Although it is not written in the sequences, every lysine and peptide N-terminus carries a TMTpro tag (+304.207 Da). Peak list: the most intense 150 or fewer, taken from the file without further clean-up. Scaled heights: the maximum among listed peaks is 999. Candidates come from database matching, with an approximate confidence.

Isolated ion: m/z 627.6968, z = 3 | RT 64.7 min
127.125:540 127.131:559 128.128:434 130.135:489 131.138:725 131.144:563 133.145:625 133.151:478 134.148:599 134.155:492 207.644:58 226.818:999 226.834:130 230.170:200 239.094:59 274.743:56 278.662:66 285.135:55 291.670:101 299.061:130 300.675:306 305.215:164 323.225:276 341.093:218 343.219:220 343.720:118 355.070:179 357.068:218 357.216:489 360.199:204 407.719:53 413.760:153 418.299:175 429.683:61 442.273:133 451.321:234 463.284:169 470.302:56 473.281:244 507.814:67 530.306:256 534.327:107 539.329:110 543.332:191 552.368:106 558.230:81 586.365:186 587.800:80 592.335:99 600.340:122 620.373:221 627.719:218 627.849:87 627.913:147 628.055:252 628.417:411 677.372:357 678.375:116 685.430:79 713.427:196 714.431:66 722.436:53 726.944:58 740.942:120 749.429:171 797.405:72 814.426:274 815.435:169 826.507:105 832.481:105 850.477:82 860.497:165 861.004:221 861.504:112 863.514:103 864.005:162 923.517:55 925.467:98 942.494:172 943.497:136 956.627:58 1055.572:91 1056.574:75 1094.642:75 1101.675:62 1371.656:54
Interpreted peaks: y3 at 360.199, y4 at 473.281, y5 at 530.306, y6 at 677.372, y7 at 814.426, y7 2+ at 407.719, y8 at 942.494, y9 at 1055.572, b1 at 442.273, b3 at 600.340, b3 2+ at 300.675, b4 at 713.427, b4 2+ at 357.216, b5 at 826.507, b5 2+ at 413.760, b6 2+ at 470.302, b7 2+ at 534.327, y7-NH3 at 797.405, y8-NH3 at 925.467, b3-H2O 2+ at 291.670, a4 at 685.430, cleaved tag at 305.215, reporter ion at 127.125, reporter ion at 127.131, reporter ion at 128.128, reporter ion at 130.135, reporter ion at 131.138, reporter ion at 131.144, reporter ion at 133.145, reporter ion at 133.151, reporter ion at 134.148, reporter ion at 134.155, y6 isotope at 678.375, b4 isotope at 714.431, y7 isotope at 815.435, y8 isotope at 943.497, y9 isotope at 1056.574
Sequences that fit:
  HTGLLLQHFGINAR, probability 99%
PTMs: only the fixed ones
Formula: C79[13C]7H138N24[15N]2O21
Matched intensity: 57%

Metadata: Enzyme: trypsin. The instrument used was Orbitrap Fusion Lumos.